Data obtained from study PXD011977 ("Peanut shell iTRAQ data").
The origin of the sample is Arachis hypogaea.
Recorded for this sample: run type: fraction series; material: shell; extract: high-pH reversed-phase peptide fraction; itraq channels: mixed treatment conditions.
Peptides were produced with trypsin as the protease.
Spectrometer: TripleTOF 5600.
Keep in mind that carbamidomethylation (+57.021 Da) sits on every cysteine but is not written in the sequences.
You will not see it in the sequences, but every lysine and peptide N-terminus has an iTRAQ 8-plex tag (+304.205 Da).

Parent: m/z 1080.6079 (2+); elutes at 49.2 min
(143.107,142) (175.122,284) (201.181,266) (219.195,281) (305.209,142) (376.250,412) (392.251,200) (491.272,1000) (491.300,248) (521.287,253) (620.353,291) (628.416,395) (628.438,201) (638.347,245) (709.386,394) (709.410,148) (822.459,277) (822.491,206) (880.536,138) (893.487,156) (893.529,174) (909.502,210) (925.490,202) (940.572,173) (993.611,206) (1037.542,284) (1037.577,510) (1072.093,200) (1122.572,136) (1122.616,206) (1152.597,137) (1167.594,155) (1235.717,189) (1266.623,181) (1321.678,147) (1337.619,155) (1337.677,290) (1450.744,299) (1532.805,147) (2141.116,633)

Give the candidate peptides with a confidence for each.
SEVSAFLEIHDIAGLVR, probability 0.99

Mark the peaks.
175.122 [y_1]; 392.251 [b_1]; 521.287 [b_2]; 620.353 [b_3]; 628.416 [y_6]; 709.386 [b_10^2]; 925.490 [b_6]; 1072.093 [precursor-NH3^2]; 1122.616 [y_10]; 1235.717 [y_11]; 1532.805 [b_11]

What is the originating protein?
Obg-like ATPase 1 (Ahy_B04g069871, A0A444ZDX5), residues 84 to 100.

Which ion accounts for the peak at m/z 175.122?
Peak m/z 175.122 -> y_1: the last residue (R), charge 1+.

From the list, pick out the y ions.
y1, y6, y10 and y11.

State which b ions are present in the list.
b1, b2, b3, b6, b10 and b11.